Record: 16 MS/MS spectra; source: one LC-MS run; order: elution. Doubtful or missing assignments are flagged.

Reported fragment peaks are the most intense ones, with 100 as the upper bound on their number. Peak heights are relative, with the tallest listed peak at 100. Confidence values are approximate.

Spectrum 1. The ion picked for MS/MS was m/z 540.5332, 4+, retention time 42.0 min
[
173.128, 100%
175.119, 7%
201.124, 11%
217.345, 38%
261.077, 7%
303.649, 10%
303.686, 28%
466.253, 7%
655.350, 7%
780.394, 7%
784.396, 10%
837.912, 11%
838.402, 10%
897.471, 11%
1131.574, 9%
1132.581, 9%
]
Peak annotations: [(173.128, "a2"), (201.124, "b2"), (655.350, "y5"), (780.394, "y14^2"), (784.396, "y6"), (837.912, "y15^2"), (897.471, "y7"), (1131.574, "y9"), (1132.581, "y9 13C")]
Possible peptides:
1. TVGVKN[Deamidated]GTAAQSFLEKHQDK, 90%
Source protein: ABC transporter substrate-binding protein/permease (IGS65_004085, A0AAX1K5A2); Residues: 134-153; Organism: Streptococcus mutans

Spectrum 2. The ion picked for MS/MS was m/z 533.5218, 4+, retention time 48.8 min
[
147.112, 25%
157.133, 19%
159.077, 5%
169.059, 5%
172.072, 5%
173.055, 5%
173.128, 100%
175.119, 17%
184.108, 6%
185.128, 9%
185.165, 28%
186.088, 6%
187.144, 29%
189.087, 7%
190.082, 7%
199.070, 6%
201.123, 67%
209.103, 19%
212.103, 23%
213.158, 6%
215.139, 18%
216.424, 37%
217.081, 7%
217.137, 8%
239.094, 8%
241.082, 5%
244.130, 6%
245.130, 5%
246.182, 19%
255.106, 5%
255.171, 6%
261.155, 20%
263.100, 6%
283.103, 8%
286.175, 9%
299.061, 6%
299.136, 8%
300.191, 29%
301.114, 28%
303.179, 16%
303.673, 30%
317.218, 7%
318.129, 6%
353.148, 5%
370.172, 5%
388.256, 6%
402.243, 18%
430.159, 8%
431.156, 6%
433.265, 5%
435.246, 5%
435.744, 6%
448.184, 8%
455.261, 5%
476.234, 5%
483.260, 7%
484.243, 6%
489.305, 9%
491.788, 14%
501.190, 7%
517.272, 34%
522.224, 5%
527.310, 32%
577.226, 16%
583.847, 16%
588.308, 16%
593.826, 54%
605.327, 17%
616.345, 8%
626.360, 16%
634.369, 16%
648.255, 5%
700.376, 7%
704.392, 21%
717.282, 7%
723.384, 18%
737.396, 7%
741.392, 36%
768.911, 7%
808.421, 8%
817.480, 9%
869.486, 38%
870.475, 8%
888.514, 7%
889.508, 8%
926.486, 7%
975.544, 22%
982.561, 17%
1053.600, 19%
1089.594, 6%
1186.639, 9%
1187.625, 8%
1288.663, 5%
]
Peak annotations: [(147.112, "y1"), (244.130, "internal TAA"), (246.182, "y2"), (263.100, "b2"), (286.175, "internal TLA"), (300.191, "y3-NH3"), (301.114, "internal N[Deamidated]GQ"), (317.218, "y3"), (318.129, "internal SET"), (388.256, "y4"), (430.159, "internal N[Deamidated]GQE"), (431.156, "b4-NH3"), (435.246, "y8^2"), (435.744, "y8^2 13C"), (448.184, "b4"), (489.305, "y5"), (491.788, "y9^2"), (527.310, "y10^2"), (577.226, "b5"), (583.847, "y11^2"), (626.360, "y6"), (634.369, "y12^2"), (648.255, "b6"), (717.282, "b7-H2O"), (723.384, "y7-H2O"), (741.392, "y7"), (768.911, "y15-H2O^2"), (869.486, "y8"), (926.486, "y18-NH3^2"), (982.561, "y9"), (1053.600, "y10")]
Possible peptides:
1. FN[Deamidated]GQEASETLAIKDHTAAVK, 95%
Source protein: Acetate kinase (ackA, Q8DS57); Residues: 46-65; Organism: Streptococcus mutans

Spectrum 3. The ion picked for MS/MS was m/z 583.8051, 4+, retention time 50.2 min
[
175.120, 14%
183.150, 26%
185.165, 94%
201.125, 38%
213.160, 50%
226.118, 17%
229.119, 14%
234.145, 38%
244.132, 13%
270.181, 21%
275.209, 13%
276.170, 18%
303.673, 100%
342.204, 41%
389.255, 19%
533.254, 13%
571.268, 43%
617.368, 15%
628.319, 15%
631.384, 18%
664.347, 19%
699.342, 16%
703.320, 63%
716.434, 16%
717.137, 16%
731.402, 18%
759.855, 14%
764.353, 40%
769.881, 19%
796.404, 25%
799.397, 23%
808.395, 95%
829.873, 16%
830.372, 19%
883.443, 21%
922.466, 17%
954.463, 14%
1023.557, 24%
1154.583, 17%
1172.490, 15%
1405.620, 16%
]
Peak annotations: [(234.145, "y2"), (276.170, "b2"), (342.204, "internal LVE"), (389.255, "b3"), (571.268, "y10^2"), (617.368, "b5"), (703.320, "y12^2"), (716.434, "b6"), (759.855, "y13^2"), (799.397, "y14-H2O^2"), (808.395, "y14^2"), (1405.620, "y12")]
Possible peptides:
1. FKLVEVPITYHDRPEGSESK isolated at M+1, 90%

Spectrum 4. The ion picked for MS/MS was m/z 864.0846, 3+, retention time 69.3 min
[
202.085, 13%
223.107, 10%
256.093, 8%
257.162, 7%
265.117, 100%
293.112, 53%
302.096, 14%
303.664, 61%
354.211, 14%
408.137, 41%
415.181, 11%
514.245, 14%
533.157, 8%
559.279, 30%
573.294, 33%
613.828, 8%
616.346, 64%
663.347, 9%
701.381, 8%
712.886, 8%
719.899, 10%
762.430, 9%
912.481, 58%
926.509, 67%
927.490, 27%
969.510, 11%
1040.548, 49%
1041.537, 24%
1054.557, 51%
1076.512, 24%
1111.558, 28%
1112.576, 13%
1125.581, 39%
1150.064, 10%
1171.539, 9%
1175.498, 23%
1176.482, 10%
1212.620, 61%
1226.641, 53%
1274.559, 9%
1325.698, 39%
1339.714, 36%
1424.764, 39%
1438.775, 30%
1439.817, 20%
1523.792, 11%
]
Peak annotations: none
Possible peptides: unassigned

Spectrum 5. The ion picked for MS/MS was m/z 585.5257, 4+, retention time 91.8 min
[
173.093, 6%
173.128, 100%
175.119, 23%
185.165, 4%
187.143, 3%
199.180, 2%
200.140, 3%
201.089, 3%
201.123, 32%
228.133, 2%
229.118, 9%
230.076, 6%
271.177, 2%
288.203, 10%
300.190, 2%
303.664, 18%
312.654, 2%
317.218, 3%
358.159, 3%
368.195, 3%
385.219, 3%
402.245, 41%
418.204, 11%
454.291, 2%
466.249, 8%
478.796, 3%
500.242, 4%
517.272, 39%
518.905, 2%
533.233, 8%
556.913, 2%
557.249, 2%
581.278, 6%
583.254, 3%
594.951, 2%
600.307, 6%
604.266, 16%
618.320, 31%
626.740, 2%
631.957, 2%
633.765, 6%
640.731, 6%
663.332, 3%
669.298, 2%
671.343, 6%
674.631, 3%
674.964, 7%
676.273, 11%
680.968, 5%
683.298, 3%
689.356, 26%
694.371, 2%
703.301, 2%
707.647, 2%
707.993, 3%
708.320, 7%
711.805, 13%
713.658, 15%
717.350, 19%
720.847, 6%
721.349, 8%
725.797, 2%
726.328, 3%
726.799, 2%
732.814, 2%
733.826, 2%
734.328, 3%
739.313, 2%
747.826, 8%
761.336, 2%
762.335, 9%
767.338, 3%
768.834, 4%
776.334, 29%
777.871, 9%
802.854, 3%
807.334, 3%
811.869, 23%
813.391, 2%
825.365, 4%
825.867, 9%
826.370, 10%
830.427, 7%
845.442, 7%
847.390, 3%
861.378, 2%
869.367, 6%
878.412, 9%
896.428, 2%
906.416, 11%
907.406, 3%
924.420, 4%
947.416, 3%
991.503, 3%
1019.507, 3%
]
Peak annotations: [(173.093, "internal AT"), (173.128, "a2"), (175.119, "y1"), (200.140, "internal NL-CO"), (201.123, "b2"), (228.133, "internal NL"), (229.118, "internal VE"), (230.076, "internal DN"), (271.177, "y2-NH3"), (288.203, "y2"), (300.190, "b3"), (358.159, "internal VEE"), (385.219, "y3-NH3"), (402.245, "y3"), (500.242, "y4-NH3"), (517.272, "y4"), (556.913, "y14^3"), (557.249, "y14^3 13C"), (618.320, "y5"), (671.343, "y6-H2O"), (689.356, "y6"), (713.658, "y18^3"), (739.313, "b12-NH3^2"), (747.826, "b12^2"), (768.834, "y13-NH3^2"), (776.334, "b13^2"), (825.867, "b14^2"), (826.370, "b14^2 13C"), (845.442, "y8"), (861.378, "b15^2"), (947.416, "y16-NH3^2")]
Possible peptides:
1. SLVEELDYLHQEGVATDNLR with a calcium ion in place of two protons (+37.947 Da) (unlocalised), 90%
Source protein: Adenylosuccinate synthetase (purA, Q8DW14); Residues: 78-97; Organism: Streptococcus mutans

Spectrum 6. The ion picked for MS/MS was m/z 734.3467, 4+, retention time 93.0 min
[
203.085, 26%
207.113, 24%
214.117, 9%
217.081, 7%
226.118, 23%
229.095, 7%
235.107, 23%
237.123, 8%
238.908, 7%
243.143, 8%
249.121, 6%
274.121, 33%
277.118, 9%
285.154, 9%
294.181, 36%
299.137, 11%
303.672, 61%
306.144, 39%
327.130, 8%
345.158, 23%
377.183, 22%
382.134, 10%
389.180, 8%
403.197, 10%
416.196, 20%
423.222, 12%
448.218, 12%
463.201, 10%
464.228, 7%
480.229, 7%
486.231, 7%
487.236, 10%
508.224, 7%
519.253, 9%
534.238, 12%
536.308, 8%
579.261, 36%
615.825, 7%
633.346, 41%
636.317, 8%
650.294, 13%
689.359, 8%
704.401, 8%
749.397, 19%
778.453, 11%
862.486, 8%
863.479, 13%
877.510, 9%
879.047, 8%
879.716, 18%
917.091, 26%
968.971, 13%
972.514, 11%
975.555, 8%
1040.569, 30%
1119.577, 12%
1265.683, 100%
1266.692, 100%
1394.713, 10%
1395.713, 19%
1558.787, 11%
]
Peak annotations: [(203.085, "b2"), (214.117, "internal AAA"), (274.121, "b3"), (294.181, "y2"), (306.144, "internal AAY"), (345.158, "b4"), (377.183, "internal YVN"), (389.180, "internal PQY"), (423.222, "y3"), (480.229, "a5"), (508.224, "b5"), (536.308, "y4"), (579.261, "b6"), (633.346, "y10^2"), (650.294, "b7"), (689.359, "y11-NH3^2"), (778.453, "y6"), (877.510, "y7"), (1040.569, "y8"), (1265.683, "y10"), (1266.692, "y10 13C"), (1394.713, "y11")]
Possible peptides:
1. MAAAYAAFSN[Deamidated]GGTYYEPQYVNKIEFK, 45%

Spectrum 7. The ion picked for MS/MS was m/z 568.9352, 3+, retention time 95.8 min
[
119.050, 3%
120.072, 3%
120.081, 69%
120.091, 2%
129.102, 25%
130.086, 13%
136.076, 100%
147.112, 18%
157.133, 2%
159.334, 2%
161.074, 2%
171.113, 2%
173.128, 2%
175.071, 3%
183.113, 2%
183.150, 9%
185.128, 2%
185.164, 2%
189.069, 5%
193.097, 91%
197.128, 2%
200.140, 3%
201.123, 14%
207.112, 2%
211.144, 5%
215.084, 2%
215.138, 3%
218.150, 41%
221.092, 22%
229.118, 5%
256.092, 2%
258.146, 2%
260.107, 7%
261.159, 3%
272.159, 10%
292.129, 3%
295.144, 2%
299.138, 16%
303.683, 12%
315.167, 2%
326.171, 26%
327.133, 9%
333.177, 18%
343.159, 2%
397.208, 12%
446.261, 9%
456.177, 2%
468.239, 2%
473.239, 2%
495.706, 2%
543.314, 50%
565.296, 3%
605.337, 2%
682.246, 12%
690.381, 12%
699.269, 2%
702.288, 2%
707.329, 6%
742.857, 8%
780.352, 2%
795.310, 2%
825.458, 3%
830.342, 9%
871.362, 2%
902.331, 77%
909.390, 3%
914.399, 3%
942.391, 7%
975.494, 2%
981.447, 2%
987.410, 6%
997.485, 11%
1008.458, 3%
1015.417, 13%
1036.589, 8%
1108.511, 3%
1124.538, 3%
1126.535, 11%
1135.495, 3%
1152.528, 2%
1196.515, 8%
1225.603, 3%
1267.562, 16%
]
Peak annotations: [(120.081, "imm. F"), (129.102, "y1-H2O"), (130.086, "y1-NH3"), (136.076, "imm. Y"), (147.112, "y1"), (161.074, "internal GM-CO"), (183.150, "internal PL-CO"), (189.069, "internal GM"), (193.097, "a2"), (200.140, "y2-H2O"), (201.123, "y2-NH3"), (211.144, "internal PL"), (218.150, "y2"), (221.092, "b2"), (229.118, "internal VE"), (260.107, "internal AGM"), (261.159, "internal IF"), (272.159, "y5^2"), (292.129, "b3"), (315.167, "y3-H2O"), (326.171, "internal PLD"), (333.177, "y3"), (397.208, "internal PLDA"), (446.261, "y4"), (473.239, "internal FPLD"), (543.314, "y5"), (690.381, "y6"), (742.857, "y14^2"), (902.331, "b9"), (1015.417, "b10"), (1126.535, "y10"), (1225.603, "y11")]
Possible peptides:
1. GYAGMVEGDIFPLDAK plus a sodium ion in place of a proton (+21.982 Da), site not determined, 90%
Source protein: ATP-dependent 6-phosphofructokinase (pfkA, Q8DTX6); Residues: 40-55; Organism: Streptococcus mutans

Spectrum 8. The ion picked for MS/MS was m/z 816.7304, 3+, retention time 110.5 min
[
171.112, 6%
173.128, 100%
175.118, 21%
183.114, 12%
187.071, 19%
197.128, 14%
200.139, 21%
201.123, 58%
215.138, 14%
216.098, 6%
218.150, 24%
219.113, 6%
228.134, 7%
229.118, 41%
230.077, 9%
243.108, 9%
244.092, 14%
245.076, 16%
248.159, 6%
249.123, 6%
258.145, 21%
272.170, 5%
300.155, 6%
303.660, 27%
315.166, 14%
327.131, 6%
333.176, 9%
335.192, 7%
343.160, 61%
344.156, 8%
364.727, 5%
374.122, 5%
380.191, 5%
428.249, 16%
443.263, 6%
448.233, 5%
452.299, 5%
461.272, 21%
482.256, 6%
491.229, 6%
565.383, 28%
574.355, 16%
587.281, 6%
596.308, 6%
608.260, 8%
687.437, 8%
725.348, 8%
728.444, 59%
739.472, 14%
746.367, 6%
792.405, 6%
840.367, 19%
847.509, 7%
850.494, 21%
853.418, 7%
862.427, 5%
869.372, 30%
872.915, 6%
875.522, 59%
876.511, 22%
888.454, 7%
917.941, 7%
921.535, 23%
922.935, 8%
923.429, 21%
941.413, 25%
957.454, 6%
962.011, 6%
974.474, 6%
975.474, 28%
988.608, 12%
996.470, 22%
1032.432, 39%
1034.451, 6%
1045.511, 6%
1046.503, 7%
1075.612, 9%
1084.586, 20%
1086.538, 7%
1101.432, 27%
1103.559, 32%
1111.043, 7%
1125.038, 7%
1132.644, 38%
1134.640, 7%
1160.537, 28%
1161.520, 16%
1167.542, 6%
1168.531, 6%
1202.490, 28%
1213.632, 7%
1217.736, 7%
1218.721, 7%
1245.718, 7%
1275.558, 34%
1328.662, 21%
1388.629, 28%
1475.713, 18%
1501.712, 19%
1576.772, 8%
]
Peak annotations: [(175.118, "y1"), (201.123, "a2"), (229.118, "b2"), (315.166, "a3"), (343.160, "b3"), (344.156, "internal TNQ"), (448.233, "y3"), (608.260, "y4"), (869.372, "y6"), (922.935, "y14^2"), (923.429, "y14^2 13C"), (996.470, "y15^2"), (1032.432, "y7"), (1160.537, "y8"), (1167.542, "y18^2"), (1275.558, "y9"), (1388.629, "y10"), (1501.712, "y11")]
Possible peptides:
1. IDNIFTNQLLDKYNFC[Carbamidomethyl]WSR isolated at M+1, 95%
Source protein: Bacitracin synthetase (bacD, Q8DTJ8); Residues: 1418-1436; Organism: Streptococcus mutans

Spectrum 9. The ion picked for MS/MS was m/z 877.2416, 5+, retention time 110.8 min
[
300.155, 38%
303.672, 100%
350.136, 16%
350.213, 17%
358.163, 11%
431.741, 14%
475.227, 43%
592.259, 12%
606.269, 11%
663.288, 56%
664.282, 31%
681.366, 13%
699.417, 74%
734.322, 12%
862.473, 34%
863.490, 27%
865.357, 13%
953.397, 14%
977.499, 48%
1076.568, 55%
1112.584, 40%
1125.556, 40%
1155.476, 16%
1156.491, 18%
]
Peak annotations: [(300.155, "b3"), (350.213, "y6^2"), (431.741, "y7^2"), (699.417, "y6"), (862.473, "y7"), (977.499, "y8"), (1076.568, "y9")]
Possible peptides:
1. LADEQEAEIEALLDAKEDDLPRPSAQGLGMVVDYPEGLRK isolated at M+1, 50%

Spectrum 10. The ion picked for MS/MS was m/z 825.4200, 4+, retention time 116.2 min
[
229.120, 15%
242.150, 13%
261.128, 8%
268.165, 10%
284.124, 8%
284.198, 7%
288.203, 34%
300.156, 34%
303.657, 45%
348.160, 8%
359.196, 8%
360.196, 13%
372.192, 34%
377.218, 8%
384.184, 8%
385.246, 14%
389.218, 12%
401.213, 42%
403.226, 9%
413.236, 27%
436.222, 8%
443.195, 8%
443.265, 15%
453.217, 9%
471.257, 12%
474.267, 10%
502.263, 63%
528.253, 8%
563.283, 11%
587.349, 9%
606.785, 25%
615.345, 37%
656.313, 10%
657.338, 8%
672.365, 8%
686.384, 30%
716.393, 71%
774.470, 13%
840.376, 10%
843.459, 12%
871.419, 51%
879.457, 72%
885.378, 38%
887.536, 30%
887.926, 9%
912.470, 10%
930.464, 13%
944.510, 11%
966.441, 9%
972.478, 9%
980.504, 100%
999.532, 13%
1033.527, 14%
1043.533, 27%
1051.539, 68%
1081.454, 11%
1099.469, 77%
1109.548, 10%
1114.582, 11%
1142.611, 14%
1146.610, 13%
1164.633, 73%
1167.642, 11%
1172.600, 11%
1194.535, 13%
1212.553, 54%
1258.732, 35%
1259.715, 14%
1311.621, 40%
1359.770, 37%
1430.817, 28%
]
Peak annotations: [(229.120, "b2"), (288.203, "y2"), (403.226, "y3"), (413.236, "b4"), (474.267, "y4"), (563.283, "b11-NH3^2"), (587.349, "y5"), (656.313, "b13-NH3^2"), (843.459, "y7"), (930.464, "b18^2"), (1043.533, "y9"), (1142.611, "y10"), (1311.621, "b13-NH3")]
Possible peptides:
1. EVIAFPKN[Deamidated]GQGADAMLESPSLVAEQQLADLR, 80%

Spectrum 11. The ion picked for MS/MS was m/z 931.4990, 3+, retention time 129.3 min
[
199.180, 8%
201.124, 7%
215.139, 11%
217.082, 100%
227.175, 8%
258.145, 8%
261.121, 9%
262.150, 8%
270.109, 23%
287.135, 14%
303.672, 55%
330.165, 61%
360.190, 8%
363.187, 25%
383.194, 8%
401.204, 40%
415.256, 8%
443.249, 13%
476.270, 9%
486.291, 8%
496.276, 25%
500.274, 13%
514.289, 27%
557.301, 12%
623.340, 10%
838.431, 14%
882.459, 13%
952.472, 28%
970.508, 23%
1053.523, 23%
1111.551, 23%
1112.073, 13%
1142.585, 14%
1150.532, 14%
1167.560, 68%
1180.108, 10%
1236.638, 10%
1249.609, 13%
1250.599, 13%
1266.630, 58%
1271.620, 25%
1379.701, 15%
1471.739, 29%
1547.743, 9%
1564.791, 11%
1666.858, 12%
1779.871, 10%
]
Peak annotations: [(199.180, "internal II-CO"), (201.124, "internal LS"), (215.139, "internal LT"), (217.082, "b2"), (227.175, "internal II"), (258.145, "y2-H2O"), (287.135, "internal TGQ"), (330.165, "b3"), (363.187, "y3"), (401.204, "internal GTEI"), (415.256, "a4"), (443.249, "b4"), (476.270, "y4"), (486.291, "a5"), (496.276, "b5-H2O"), (514.289, "b5"), (623.340, "y5"), (838.431, "y7"), (882.459, "b9-H2O"), (952.472, "y8"), (1053.523, "y9"), (1150.532, "y10-NH3"), (1167.560, "y10"), (1249.609, "y11-NH3"), (1266.630, "y11"), (1379.701, "y12"), (1564.791, "y14")]
Possible peptides:
1. SEIIAVGTEILTGQIVNTNSQFLSEK isolated at M+1, 99%
Source protein: Putative competence-damage inducible protein (cinA, Q8DRX2); Residues: 3-28; Organism: Streptococcus mutans

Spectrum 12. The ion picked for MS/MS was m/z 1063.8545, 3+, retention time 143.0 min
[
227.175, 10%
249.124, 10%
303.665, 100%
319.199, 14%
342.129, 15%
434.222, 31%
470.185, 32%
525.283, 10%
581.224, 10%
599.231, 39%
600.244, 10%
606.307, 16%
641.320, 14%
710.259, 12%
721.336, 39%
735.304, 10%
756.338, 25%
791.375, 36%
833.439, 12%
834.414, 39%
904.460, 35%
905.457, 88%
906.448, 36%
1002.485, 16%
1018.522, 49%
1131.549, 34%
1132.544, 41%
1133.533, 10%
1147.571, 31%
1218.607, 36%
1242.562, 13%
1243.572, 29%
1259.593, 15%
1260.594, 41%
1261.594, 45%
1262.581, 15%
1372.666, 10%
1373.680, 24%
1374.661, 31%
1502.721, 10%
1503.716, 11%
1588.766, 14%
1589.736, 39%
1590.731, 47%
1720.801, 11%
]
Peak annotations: [(227.175, "b2"), (319.199, "y3"), (342.129, "internal EPD"), (434.222, "y4"), (470.185, "internal PDEQ"), (599.231, "internal PDEQE"), (606.307, "y6"), (721.336, "y7"), (791.375, "b7"), (834.414, "y8"), (904.460, "b8"), (905.457, "y9"), (1018.522, "b9"), (1147.571, "y11"), (1218.607, "y12")]
Possible peptides:
1. LIFADC[Carbamidomethyl]AINIEPDEQELAEIAIN[Deamidated]TADTAK, 90%
Source protein: Phosphate acetyltransferase (pta, A0AAX1K515); Residues: 166-194; Organism: Streptococcus mutans

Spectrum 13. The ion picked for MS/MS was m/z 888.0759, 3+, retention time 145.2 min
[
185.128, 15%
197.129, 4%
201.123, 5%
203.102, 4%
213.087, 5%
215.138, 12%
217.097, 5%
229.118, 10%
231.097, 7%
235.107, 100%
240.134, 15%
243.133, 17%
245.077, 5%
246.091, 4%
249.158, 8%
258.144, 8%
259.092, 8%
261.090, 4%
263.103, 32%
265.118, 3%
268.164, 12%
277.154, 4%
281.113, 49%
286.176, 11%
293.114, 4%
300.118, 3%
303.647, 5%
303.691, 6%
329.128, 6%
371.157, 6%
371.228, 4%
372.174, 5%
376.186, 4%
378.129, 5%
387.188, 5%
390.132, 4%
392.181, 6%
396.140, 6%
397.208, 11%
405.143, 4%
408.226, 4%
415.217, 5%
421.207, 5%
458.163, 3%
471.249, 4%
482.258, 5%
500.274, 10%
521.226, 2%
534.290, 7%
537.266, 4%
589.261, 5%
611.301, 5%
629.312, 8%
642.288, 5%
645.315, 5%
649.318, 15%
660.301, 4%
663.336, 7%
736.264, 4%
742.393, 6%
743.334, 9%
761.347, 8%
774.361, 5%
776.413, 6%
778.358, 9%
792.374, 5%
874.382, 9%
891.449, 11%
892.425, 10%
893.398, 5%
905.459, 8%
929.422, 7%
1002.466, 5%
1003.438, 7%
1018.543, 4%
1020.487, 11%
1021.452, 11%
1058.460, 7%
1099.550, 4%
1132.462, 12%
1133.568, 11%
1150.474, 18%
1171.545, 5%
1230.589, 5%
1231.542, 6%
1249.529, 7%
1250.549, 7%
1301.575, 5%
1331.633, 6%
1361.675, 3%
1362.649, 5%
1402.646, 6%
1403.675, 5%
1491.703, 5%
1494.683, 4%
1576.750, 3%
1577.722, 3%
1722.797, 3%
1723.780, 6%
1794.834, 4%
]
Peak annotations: [(185.128, "b2"), (263.103, "y2-H2O"), (268.164, "b3-H2O"), (281.113, "y2"), (286.176, "b3"), (371.228, "internal LEK"), (372.174, "internal ELE"), (376.186, "internal IDF"), (378.129, "y3-H2O"), (387.188, "internal EKE"), (390.132, "internal MEE"), (392.181, "internal YID"), (396.140, "y3"), (397.208, "b4-H2O"), (405.143, "internal TEC[Propionamide]"), (415.217, "b4"), (421.207, "internal KEY"), (500.274, "internal ELEK"), (521.226, "y8-NH3^2"), (534.290, "internal KEYI"), (589.261, "b5"), (642.288, "b6-H2O"), (660.301, "b6"), (743.334, "b7-H2O"), (761.347, "b7"), (874.382, "b8-H2O"), (929.422, "y7"), (1058.460, "y8"), (1132.462, "b10-H2O"), (1150.474, "b10"), (1171.545, "y9"), (1231.542, "b11-H2O"), (1249.529, "b11")]
Possible peptides:
1. ALTEC[Propionamide]ATMEEVLELEKEYIDFD, 90%
Source protein: Phosphoenolpyruvate-protein phosphotransferase (ptsI, P45595); Residues: 556-577; Organism: Streptococcus mutans

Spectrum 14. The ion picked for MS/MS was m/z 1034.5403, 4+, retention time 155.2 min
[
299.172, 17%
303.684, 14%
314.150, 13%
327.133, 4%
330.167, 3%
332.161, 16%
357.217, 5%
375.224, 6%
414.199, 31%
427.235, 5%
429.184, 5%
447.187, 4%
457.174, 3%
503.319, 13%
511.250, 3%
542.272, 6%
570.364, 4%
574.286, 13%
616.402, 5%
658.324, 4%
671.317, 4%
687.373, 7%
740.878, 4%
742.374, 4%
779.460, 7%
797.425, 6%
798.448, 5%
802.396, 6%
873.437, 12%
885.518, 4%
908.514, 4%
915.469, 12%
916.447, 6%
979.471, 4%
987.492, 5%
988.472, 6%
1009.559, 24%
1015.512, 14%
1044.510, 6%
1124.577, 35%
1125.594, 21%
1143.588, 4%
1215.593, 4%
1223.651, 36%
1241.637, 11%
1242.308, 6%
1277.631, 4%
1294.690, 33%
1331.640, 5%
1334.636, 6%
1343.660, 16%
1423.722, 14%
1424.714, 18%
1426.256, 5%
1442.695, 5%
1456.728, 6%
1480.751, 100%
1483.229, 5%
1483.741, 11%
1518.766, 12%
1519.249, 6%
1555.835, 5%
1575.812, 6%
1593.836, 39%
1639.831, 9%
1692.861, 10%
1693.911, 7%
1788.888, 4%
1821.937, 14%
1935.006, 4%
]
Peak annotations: none
Possible peptides: no reliable match

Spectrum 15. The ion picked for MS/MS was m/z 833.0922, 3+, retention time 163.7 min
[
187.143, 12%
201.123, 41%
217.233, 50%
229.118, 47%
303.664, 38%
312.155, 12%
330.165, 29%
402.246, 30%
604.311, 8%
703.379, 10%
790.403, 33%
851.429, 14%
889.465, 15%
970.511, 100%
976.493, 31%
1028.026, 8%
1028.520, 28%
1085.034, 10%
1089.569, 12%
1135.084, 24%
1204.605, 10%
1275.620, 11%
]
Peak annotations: [(201.123, "a2"), (229.118, "b2"), (312.155, "b3-H2O"), (330.165, "b3"), (402.246, "y3"), (604.311, "y5"), (703.379, "y6"), (790.403, "b7"), (889.465, "y8"), (976.493, "y9"), (1028.026, "y19^2"), (1089.569, "y10"), (1135.084, "y21^2"), (1204.605, "y11")]
Possible peptides:
1. VETIDPLFTAIADLSVSVSDLNR with a sodium ion in place of a proton (+21.982 Da) (unlocalised), 90%
Source protein: Uncharacterized protein (Q9ZA55); Residues: 70-92; Organism: Streptococcus mutans

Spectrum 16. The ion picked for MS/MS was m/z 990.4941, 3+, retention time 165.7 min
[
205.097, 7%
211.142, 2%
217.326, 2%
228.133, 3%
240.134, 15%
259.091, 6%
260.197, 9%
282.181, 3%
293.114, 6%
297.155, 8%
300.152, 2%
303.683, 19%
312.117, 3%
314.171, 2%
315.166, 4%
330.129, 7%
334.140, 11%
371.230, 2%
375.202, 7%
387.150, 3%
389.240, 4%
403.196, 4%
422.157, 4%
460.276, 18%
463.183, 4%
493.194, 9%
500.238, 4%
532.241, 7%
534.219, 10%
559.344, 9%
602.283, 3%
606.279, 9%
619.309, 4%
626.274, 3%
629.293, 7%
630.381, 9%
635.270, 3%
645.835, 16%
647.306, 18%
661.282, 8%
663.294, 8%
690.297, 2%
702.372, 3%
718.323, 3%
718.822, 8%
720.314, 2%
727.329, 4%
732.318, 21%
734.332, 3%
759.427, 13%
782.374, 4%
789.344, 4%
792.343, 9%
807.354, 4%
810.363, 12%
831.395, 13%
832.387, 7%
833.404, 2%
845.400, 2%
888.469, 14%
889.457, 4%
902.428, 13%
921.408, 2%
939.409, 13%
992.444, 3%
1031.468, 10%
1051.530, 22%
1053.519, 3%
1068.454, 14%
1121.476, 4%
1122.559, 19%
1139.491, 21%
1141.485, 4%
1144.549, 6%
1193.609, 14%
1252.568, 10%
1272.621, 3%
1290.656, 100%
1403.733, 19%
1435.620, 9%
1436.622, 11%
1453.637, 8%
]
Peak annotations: [(228.133, "b3"), (534.219, "y9^2"), (718.323, "y6"), (720.314, "y12^2"), (789.344, "y7")]
Possible peptides:
1. AGVLNDALKIAKGDYIC[Carbamidomethyl]VYDADAMPER isolated at M+1, 45%
2. NSINC[Carbamidomethyl]EFLQELNTALDYAKENLEIK, 10%

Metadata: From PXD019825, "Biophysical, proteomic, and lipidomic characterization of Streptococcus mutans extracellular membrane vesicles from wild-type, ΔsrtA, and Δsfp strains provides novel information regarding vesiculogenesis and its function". The specimen is from Streptococcus mutans serotype C. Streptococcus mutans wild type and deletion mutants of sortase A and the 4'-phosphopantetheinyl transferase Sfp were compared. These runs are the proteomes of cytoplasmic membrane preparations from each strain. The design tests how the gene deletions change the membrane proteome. The sample: material: cytoplasmic membrane; medium: Terleckyj defined medium; genotype: wild type. The proteins underwent trypsin digestion. Spectrometer: Q Exactive HF.